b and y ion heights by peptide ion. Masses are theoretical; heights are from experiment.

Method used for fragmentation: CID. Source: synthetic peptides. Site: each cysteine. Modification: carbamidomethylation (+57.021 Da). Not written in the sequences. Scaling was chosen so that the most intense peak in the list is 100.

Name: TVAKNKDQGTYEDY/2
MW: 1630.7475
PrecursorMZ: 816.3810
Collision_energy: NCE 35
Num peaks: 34
272.160 1 b3
297.108 2 y2
379.214 1 b7 2+
400.255 2 b4
426.151 2 y3
443.243 1 b8 2+
471.754 1 b9 2+
514.298 5 b5
522.278 1 b10 2+
559.735 3 y9 2+
589.214 5 y4
603.809 2 b11 2+
642.393 7 b6
668.331 10 b12 2+
680.804 6 y11 2+
690.262 3 y5
716.323 42 y12 2+
725.844 100 b13 2+
747.283 4 y6
757.420 23 b7
765.857 1 y13 2+
875.342 21 y7
885.479 13 b8
942.500 4 b9
990.369 5 y8
1043.548 13 b10
1118.464 9 y9
1206.611 8 b11
1232.507 20 y10
1335.654 1 b12
1360.602 4 y11
1431.639 7 y12
1450.681 1 b13
1530.707 1 y13

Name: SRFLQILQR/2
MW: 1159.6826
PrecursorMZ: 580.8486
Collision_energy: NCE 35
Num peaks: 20
175.119 20 y1
244.140 20 b2
265.176 1 y4 2+
303.178 15 y2
316.679 3 b5 2+
329.206 3 y5 2+
373.221 4 b6 2+
391.209 7 b3
416.262 39 y3
459.282 6 y7 2+
504.293 12 b4
529.346 60 y4
537.333 14 y8 2+
632.352 41 b5
657.404 57 y5
745.436 60 b6
770.488 50 y6
858.520 59 b7
917.557 100 y7
986.578 63 b8

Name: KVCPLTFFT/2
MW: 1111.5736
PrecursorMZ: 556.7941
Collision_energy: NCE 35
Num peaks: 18
228.171 3 b2
243.131 1 b4 2+
267.134 19 y2
350.197 1 b6 2+
388.201 31 b3
414.202 20 y3
423.731 5 b7 2+
485.254 4 b4
497.265 100 b8 2+
515.250 11 y4
598.338 16 b5
628.334 2 y5
699.386 35 b6
725.387 36 y6
846.454 49 b7
885.417 5 y7
984.486 1 y8
993.523 27 b8

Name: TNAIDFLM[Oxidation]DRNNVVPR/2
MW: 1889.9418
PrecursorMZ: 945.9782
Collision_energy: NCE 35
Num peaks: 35
272.172 4 y2
287.135 2 b3
371.240 7 y3
400.219 1 b4
470.309 3 y4
485.265 3 y8 2+
515.246 3 b5
584.352 5 y5
597.285 2 b10 2+
615.325 3 y10 2+
654.306 1 b11 2+
662.314 4 b6
688.859 100 y11 2+
698.394 14 y6
746.372 9 y12 2+
775.398 6 b7
810.396 4 b14 2+
838.433 12 y14 2+
854.495 85 y7
858.922 4 b15 2+
895.454 3 y15 2+
922.434 5 b8
969.522 4 y8
1037.461 17 b9
1116.558 1 y9
1193.562 4 b10
1229.642 1 y10
1307.605 2 b11
1376.710 1 y11
1421.648 2 b12
1491.737 1 y12
1520.716 4 b13
1604.821 2 y13
1619.785 10 b14
1716.837 4 b15

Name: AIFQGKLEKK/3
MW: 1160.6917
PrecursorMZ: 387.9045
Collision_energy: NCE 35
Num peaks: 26
138.108 1 y2 2+
147.113 1 y1
185.128 8 b2
202.629 1 y3 2+
259.171 1 y4 2+
275.208 1 y2
323.190 1 b6 2+
323.218 1 y5 2+
332.197 1 b3
351.729 1 y6 2+
404.250 1 y3
415.758 2 y7 2+
444.253 1 b8 2+
460.255 1 b4
489.293 100 y8 2+
508.300 1 b9 2+
517.277 2 b5
517.334 2 y4
545.835 4 y9 2+
645.372 1 b6
645.429 1 y5
702.451 1 y6
758.456 1 b7
830.509 1 y7
887.499 1 b8
977.578 1 y8

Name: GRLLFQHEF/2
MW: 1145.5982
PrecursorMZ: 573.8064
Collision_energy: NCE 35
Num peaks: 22
166.086 2 y1
214.130 1 b2
294.187 1 b5 2+
295.129 1 y2
327.214 1 b3
354.161 1 y5 2+
358.216 1 b6 2+
426.746 28 b7 2+
432.188 8 y3
440.298 5 b4
467.245 1 y7 2+
491.267 100 b8 2+
545.296 6 y8 2+
560.246 2 y4
587.366 5 b5
707.315 3 y5
715.425 20 b6
820.399 1 y6
852.484 14 b7
933.483 1 y7
981.526 2 b8
1089.584 1 y8

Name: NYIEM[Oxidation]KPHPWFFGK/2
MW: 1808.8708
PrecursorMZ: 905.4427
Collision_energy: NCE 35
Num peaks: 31
278.114 4 b2
351.203 13 y3
391.198 22 b3
498.271 19 y4
508.261 2 y8 2+
515.245 2 b8 2+
520.240 9 b4
572.309 3 y9 2+
656.811 7 b10 2+
667.276 9 b5
684.350 25 y5
710.348 2 y11 2+
730.345 15 b11 2+
766.890 47 y12 2+
781.403 100 y6
795.371 34 b6
803.879 23 b12 2+
832.390 48 b13 2+
848.421 24 y13 2+
892.423 27 b7
1015.515 79 y8
1029.482 40 b8
1126.535 3 b9
1143.610 16 y9
1290.645 21 y10
1312.614 8 b10
1419.688 11 y11
1459.683 7 b11
1532.772 5 y12
1606.751 7 b12
1663.773 2 b13

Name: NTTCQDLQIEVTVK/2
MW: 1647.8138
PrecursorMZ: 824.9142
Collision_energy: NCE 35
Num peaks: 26
246.181 4 y2
317.146 1 b3
347.229 30 y3
446.297 26 y4
465.287 3 y8 2+
477.176 9 b4
575.340 52 y5
605.235 27 b5
666.845 17 y11 2+
688.424 53 y6
717.369 100 y12 2+
720.262 25 b6
767.893 38 y13 2+
816.483 100 y7
833.346 5 b7
929.567 54 y8
961.404 16 b8
1044.594 54 y9
1074.488 25 b9
1172.652 46 y10
1203.531 19 b10
1302.599 41 b11
1332.683 47 y11
1403.647 6 b12
1433.730 16 y12
1502.716 17 b13